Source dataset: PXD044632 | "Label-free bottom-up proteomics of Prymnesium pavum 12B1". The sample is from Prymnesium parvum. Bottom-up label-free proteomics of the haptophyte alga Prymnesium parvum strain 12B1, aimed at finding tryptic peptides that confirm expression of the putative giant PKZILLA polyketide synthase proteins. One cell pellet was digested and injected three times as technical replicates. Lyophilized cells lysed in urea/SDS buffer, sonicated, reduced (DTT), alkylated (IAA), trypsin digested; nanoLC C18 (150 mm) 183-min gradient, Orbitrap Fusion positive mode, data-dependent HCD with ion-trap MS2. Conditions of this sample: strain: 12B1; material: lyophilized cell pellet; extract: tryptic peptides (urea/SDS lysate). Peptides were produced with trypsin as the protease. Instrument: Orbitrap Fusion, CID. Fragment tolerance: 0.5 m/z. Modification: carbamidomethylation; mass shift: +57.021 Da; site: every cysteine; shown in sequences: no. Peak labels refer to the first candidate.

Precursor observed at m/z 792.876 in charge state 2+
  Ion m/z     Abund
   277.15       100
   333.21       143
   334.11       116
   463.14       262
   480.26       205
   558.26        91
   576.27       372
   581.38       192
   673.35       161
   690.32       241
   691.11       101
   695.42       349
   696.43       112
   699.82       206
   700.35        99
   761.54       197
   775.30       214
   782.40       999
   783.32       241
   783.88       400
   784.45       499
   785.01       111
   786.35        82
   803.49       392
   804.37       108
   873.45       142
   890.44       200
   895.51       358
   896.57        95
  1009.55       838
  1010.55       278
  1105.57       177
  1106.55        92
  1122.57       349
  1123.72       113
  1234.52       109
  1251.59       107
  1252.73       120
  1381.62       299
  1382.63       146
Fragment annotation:
ion	m/z
y3 +EGK	333.21
y4 +F	480.26
y5 +T	581.38
y6 +N	695.42
y7 +S	782.40
y8 +L	895.51
y9 +N	1009.55
y10 +L	1122.57
y11 +E	1251.59
y12++ +F	699.82
b4	463.14
b5 +L	576.27
b6 +N	690.32
b7 +L	803.49
b8 +S	890.44
b10 +NT	1105.57
b11 +F	1252.73
b12 +E	1381.62
b5-H2O	558.26
b6-NH3	673.35
b7-NH3	786.35
b8-NH3	873.45
b11-H2O	1234.52
precursor-H2O++	783.88
y6 iso1	696.43
y7 iso1	783.32
b7 iso1	804.37
y8 iso1	896.57
y9 iso1	1010.55
b10 iso1	1106.55
y10 iso1	1123.72
b12 iso1	1382.63
Suggested sequence: DAFELNLSNTFEGK (99%)
Modified residues: none
Chemical formula: C70H105N17O25
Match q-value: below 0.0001
Neutral mass: 1583.737 Da
Order not fixed by the main ion series: D1-A2, G13-K14